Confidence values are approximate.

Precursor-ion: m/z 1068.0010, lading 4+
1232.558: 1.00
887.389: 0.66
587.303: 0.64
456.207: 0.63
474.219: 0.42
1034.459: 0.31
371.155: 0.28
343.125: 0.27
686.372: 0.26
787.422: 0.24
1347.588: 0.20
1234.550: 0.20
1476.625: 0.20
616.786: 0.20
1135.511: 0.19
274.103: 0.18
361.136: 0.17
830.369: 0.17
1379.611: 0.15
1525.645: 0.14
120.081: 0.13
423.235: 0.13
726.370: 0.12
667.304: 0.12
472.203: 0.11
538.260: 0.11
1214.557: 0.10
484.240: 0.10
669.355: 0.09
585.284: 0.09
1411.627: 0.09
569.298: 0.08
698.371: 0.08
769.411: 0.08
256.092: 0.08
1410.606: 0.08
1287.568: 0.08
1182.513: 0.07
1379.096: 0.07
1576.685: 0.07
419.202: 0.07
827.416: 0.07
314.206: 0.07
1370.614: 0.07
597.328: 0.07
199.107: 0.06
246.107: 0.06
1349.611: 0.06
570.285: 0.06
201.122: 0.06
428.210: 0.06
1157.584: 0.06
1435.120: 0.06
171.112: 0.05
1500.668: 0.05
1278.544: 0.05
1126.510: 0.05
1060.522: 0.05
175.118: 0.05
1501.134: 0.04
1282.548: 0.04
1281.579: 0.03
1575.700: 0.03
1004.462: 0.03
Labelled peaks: 175.118 y1; 423.235 y3; 538.260 y4; 667.304 y5; 830.369 y6; 887.389 y7; 1034.459 y8; 1135.511 y9; 1232.558 y10; 616.786 y10++; 1347.588 y11; 1476.625 y12; 1575.700 y13; 1379.096 y23++; 274.103 b2; 361.136 b3; 474.219 b4; 587.303 b5; 686.372 b6; 787.422 b7; 1214.557 y10-H2O; 1278.544 y21-NH3++; 1435.120 y24-NH3++; 256.092 b2-H2O; 343.125 b3-H2O; 456.207 b4-H2O; 569.298 b5-H2O; 769.411 b7-H2O; 246.107 a2; 171.112 internal TP-CO; 199.107 internal TP; 201.122 internal SL; 314.206 internal SLL; 371.155 internal PSAD; 419.202 internal PSPH; 484.240 internal PSADI; 597.328 internal PSADIL; 120.081 imm(F)
Candidate peptides:
  (+57.02)-SESLLVTPSADILEPSPHPDMLC(+57.02)FVEDPTFGYEDFTR	75%

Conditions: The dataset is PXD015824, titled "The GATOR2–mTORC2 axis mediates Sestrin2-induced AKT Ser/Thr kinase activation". The sample is from Homo sapiens. Sample conditions: strain: HepG2; material: cell lysate; extract: anti-Flag pull-down; time: 24 h after adenovirus. Protease: trypsin. Acquisition: HCD on Orbitrap Fusion.